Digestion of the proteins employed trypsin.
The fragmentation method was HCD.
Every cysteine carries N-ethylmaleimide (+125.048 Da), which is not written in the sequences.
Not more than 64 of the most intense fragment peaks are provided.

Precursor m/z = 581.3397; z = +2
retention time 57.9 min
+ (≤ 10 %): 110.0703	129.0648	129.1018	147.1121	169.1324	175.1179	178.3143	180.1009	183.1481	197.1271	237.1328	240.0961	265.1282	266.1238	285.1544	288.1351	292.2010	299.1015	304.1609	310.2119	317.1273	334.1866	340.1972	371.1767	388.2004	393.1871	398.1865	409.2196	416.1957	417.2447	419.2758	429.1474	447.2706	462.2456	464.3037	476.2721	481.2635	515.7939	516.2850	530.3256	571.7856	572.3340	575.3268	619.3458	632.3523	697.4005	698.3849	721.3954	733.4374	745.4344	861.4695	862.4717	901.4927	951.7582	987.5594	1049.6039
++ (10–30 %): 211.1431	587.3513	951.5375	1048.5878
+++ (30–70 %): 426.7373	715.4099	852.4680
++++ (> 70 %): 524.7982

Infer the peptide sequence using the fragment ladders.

The 2+ precursor ion, m/z 581.3397, has neutral mass 1160.665 Da.

y series | from C-terminus | start H2O + H+ (19.018):
y1 175.1179: +156.1001 = R
y2 304.1609: +129.0430 = E
y3 417.2447: +113.0838 = L/I
y4 530.3256: +113.0809 = L/I
y5 587.3513: +57.0257 = G
y6 715.4099: +128.0586 = Q
y7 852.4680: +137.0581 = H
y8 951.5375: +99.0695 = V
y9 1048.5878: +97.0503 = P
From the last y ion to the intact peptide (MH+): 113.08 = L/I

Stepping through the b ions from the N-terminus, beginning from a proton (1.007):
b2 211.1431: +210.1358 = a gap consistent with L/I + P
b3 310.2119: +99.0688 = V
b4 447.2706: +137.0587 = H
b5 575.3268: +128.0562 = Q
b6 632.3523: +57.0255 = G
b7 745.4344: +113.0821 = L/I
b9 987.5594: +242.1250 = a gap consistent with E + L/I, or K + N
Spacing between the final b ion and MH+ minus water: 156.10 = R

IPVHQGILER, calculated mass 1160.667 Da, is the peptide that was matched. Caveat: nothing in these steps tells L from I.

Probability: 99%
Peak annotations: 175.1179 [y1] | 304.1609 [y2] | 417.2447 [y3] | 530.3256 [y4] | 587.3513 [y5] | 715.4099 [y6] | 852.4680 [y7] | 426.7373 [y7++] | 951.5375 [y8] | 476.2721 [y8++] | 1048.5878 [y9] | 524.7982 [y9++] | 211.1431 [b2] | 310.2119 [b3] | 447.2706 [b4] | 575.3268 [b5] | 632.3523 [b6] | 745.4344 [b7] | 987.5594 [b9] | 697.4005 [y6-H2O] | 698.3849 [y6-NH3] | 515.7939 [y9-H2O++] | 516.2850 [y9-NH3++] | 292.2010 [b3-H2O] | 183.1481 [a2] | 419.2758 [a4] | 572.3340 [prec-H2O++] | 169.1324 [int. PV-CO] | 197.1271 [int. PV] | 237.1328 [int. VH] | 266.1238 [int. HQ] | 334.1866 [int. PVH] | 462.2456 [int. PVHQ] | 110.0703 [Imm-H]